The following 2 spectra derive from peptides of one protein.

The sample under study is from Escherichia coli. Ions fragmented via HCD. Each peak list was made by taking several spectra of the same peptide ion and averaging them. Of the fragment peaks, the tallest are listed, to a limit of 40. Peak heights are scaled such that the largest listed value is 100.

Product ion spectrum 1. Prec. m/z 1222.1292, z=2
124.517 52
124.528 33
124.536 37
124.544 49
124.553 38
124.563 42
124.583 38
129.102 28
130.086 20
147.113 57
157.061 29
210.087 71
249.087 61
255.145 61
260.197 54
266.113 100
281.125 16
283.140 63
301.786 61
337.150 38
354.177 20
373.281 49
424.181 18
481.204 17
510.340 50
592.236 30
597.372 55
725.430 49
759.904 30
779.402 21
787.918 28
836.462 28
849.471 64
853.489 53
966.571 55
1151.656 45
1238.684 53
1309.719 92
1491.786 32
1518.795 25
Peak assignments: 147.113 y1 +K | 260.197 y2 +L | 373.281 y3 +L | 510.340 y4 +H | 597.372 y5 +S | 725.430 y6 +Q | 853.489 y7 +Q | 966.571 y8 +L | 1151.656 y10 +GQ | 1238.684 y11 +S | 1309.719 y12 +A | 129.102 y1-H2O | 130.086 y1-NH3 | 836.462 y7-NH3 | 1491.786 y14-NH3
Interpretation: EQFNLRM(+15.99)QAASGQLQQSHLLK (firm)

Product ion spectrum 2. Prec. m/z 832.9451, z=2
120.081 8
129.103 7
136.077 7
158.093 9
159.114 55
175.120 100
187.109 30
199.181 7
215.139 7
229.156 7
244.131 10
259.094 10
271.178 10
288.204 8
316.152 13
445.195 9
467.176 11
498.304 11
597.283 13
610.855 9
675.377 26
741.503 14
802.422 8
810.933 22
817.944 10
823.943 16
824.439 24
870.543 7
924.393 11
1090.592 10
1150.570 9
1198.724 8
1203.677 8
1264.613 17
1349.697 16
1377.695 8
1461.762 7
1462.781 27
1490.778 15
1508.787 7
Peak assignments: 175.120 y1 +R | 288.204 y2 +L | 741.503 y6 | 870.543 y7 +E | 1198.724 y10 +LNT | 187.109 b2 +SV | 467.176 b4 +E(+21.98)E | 924.393 b8 | 1150.570 b10 +LL | 1264.613 b11 +N | 1377.695 b12 +L | 1490.778 b13 +L | 158.093 y1-NH3 | 271.178 y2-NH3 | 498.304 y4-NH3 | 1461.762 y12-NH3 | 159.114 a2 | 1349.697 a12 | 1462.781 a13 | 823.943 precursor-H2O++ | 824.439 precursor-NH3++
Interpretation: SVEELNTELLNLLR plus a sodium ion in place of a proton (+21.982 Da), site not determined (good)

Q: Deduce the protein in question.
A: Large ribosomal subunit protein uL29 (rpmC, P0A7M6).

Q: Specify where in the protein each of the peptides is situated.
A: SVEELNTELLNLLR (10-23), EQFNLRMQAASGQLQQSHLLK (24-44).

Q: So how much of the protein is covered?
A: Covered residues: 35/63 (56%).